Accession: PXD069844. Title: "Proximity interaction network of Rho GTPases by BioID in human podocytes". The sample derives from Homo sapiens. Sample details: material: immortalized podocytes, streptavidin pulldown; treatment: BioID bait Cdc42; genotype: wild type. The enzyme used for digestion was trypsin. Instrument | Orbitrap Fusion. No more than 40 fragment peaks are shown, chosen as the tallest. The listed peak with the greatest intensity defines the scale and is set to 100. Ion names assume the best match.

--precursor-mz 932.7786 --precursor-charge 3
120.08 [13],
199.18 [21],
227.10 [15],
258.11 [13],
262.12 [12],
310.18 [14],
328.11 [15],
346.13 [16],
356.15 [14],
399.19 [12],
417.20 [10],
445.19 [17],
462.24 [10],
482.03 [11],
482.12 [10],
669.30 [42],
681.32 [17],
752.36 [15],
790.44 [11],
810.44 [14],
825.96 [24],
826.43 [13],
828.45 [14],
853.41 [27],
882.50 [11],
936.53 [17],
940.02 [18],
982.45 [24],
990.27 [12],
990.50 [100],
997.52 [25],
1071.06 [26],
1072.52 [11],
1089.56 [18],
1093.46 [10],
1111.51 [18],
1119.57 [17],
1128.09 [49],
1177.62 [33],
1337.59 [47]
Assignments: [(310.18, "y2 +YK"), (681.32, "y5 +NQE"), (752.36, "y6 +A"), (853.41, "y7 +T"), (982.45, "y8 +E"), (1111.51, "y9 +E"), (1337.59, "y11 +PE"), (669.30, "y11 2+"), (828.45, "b9"), (1089.56, "b11 +FN"), (810.44, "b9-H2O"), (199.18, "a2"), (356.15, "int. EPE"), (462.24, "int. TVFN"), (120.08, "F immonium")]
Top hit: LLGADSATVFNIQEPEEETANQEYK (very likely, 90%)
Elemental formula: C121H186N30O46
Monoisotopic mass: 2795.3137 Da
Precursor mass error: +0.1 ppm
Intensity explained: 38%
Bonds covered: 9 of 24
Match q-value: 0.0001
From protein: Palladin (PALLD, Q8WX93)
Organism: Homo sapiens